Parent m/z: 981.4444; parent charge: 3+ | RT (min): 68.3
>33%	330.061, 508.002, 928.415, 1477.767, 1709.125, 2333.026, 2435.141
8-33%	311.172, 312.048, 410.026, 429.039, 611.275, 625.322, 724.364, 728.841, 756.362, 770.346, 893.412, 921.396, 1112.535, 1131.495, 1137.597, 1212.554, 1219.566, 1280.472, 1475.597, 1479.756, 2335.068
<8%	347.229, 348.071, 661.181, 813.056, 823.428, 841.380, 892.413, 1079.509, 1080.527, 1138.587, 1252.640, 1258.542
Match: QNGDGFSTAATYAFDNGIALSAGYSSSNR (0.60); or anything else (0.40)
Measured neutral mass: 2941.311 Da
What each peak is: 756.362 -> y15^2, 770.346 -> y7, 841.380 -> y8, 928.415 -> y9, 1112.535 -> y11

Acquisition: Protein cleavage by trypsin.